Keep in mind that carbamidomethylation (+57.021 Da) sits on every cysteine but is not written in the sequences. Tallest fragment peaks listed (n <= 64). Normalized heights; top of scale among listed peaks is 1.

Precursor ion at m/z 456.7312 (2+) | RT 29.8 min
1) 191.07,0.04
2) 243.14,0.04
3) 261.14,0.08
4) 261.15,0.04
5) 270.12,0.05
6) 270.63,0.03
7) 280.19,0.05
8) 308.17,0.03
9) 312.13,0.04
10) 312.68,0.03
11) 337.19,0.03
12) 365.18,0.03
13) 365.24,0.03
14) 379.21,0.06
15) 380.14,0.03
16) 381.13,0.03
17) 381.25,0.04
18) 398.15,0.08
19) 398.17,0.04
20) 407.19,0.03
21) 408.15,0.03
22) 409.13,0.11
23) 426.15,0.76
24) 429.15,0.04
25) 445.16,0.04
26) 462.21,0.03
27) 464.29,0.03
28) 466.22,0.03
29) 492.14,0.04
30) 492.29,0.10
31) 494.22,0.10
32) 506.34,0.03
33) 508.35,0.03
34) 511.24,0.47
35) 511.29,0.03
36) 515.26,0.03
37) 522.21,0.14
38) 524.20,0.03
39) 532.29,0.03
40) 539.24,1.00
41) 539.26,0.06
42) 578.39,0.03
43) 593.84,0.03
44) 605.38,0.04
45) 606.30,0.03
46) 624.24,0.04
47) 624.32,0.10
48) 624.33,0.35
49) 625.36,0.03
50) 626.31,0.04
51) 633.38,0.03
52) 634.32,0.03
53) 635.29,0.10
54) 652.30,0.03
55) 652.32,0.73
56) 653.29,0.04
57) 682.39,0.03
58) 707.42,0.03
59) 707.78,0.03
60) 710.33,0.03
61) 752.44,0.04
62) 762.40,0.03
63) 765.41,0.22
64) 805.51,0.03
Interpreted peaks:
| m/z | ion |
|---|---|
| 261.15 | y2 +LE |
| 752.44 | y7 |
| 426.15 | b4 |
| 539.24 | b5 +L |
| 270.12 | b5^2 |
| 652.32 | b6 +L |
| 765.41 | b7 +L |
| 243.14 | y2-H2O |
| 408.15 | b4-H2O |
| 634.32 | b6-H2O |
| 511.24 | a5 |
| 624.33 | a6 |
| 308.17 | internal GHL |
| 379.21 | internal AGHL |
Putative peptide: CAGHLLLE [95%]
Modified residues: only the fixed ones
Formula: C39H65N11O12S
Theoretical neutral mass: 911.4535 Da
Mass error: -6.2 ppm
Explained intensity: 63%
Bond coverage: 5 of 7
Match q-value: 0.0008
Protein: acetyl-CoA C-acyltransferase (CCNA_03575, A0A0H3CFB3)
Residues: 360-367
Protein's organism: Caulobacter vibrioides
Measured neutral mass: 911.448 Da

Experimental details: Material from Caulobacter vibrioides NA1000 was analysed. Sample conditions: strain: NA1000; medium: PYE. For digestion, trypsin was used. The mass spectrometer was timsTOF Pro.